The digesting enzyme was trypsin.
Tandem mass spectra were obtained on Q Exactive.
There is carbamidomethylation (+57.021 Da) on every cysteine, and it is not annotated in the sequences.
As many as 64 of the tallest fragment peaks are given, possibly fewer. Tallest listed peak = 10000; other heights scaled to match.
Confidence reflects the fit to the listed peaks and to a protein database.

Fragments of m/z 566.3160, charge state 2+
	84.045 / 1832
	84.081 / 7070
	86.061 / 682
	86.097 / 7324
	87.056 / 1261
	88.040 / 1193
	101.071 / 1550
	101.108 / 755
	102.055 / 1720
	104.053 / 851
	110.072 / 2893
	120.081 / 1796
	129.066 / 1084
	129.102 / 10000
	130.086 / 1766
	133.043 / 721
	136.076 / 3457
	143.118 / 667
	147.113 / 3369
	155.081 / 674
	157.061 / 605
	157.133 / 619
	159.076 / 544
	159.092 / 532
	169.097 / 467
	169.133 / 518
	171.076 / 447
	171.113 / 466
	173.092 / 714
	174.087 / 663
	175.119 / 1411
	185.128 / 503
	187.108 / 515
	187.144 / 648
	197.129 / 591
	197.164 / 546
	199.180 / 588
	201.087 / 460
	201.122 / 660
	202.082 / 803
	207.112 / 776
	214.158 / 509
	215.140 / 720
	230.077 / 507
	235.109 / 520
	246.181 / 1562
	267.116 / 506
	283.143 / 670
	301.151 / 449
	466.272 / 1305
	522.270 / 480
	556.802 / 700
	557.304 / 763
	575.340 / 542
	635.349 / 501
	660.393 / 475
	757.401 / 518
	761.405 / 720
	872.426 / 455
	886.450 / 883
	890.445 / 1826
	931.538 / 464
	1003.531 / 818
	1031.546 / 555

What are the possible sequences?
KLEADSLEVK 99%

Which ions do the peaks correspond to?
imm E-H2O: 84.045
imm K-NH3: 84.081
imm L/I: 86.097
imm D: 88.040
a1: 101.108
imm E: 102.055
y1-H2O: 129.102
y1-NH3: 130.086
y1: 147.113
y2: 246.181
y5: 575.340
b7: 757.401
y7: 761.405
b8: 886.450
y8: 890.445
y9: 1003.531

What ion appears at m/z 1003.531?
The m/z 1003.531 peak is y9, meaning the last 9 residues (LEADSLEVK), charge 1+.